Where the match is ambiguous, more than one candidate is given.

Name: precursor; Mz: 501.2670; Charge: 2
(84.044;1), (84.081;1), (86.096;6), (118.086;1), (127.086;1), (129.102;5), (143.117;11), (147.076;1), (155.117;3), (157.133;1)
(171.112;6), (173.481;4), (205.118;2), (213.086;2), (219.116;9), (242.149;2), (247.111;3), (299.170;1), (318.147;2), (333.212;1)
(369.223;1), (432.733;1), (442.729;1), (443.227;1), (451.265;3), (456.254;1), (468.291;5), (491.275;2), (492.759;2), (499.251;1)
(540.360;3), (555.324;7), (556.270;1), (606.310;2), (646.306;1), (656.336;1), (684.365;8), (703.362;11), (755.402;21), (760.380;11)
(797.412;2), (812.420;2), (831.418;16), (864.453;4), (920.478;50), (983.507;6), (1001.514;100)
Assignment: GLAGPDGTKSV
Conf.: confident, 99%
Elemental formula: C42H72N12O16 | Calculated monoisotopic mass: 1000.5189 Da | Share of listed intensity explained: 23% | Bonds covered: 7 of 10 | Species: Homo sapiens | Observed mass: 1000.519 Da | Residues the ladder does not order: G1-L2, D6-T8
Peak assignments: imm. K-NH3 (84.081); imm. L/I (86.096); y1 (118.086); a2 (143.117); b2 (171.112); y2 (205.118); b3 (242.149); b4 (299.170); y3 (333.212); b10++ (442.729); internal-PDGTK (499.251); y6 (606.310); y7 (703.362); y8 (760.380); b9 (797.412); y9 (831.418)

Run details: The sample comes from Homo sapiens. The peptides were not produced by a protease digestion step. MS used: Orbitrap Fusion.